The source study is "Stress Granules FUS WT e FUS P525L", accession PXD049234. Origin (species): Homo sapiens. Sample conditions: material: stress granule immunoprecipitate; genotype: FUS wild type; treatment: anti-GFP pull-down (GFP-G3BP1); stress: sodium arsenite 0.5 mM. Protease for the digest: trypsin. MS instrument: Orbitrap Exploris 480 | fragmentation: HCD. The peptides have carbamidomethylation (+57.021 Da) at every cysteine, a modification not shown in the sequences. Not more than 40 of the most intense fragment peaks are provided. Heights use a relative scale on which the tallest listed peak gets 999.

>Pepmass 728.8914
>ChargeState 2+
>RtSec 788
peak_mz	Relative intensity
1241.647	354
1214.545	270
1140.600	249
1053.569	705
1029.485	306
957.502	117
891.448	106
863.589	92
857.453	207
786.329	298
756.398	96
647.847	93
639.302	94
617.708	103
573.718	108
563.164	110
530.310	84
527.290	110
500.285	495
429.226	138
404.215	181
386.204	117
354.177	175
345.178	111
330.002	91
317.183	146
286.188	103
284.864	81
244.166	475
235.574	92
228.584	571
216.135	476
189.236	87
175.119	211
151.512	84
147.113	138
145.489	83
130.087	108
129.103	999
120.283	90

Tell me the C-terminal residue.
Lysine, i.e. K.

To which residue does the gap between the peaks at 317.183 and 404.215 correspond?
gap=87.032; residue=serine (S); residue mass=87.032

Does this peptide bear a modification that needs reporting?
Negative.

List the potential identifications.
SKTSPVTQQPQQK - secure, 99%

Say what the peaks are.
y1-H2O+: 129.103
y9+: 1053.569
y4+: 500.285
b2+: 216.135
y11+: 1241.647
y10+: 1140.600
y7+: 857.453
b4+: 404.215
QQP internal: 354.177
b3+: 317.183
y7++: 429.226
y1+: 147.113
b4-H2O+: 386.204
b9+: 957.502
y9++: 527.290
y1-NH3+: 130.087
y6+: 756.398

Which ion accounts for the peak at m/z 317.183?
Ion: b3+. m/z: 317.183. Corresponds to the first 3 residues (SKT), charge 1+.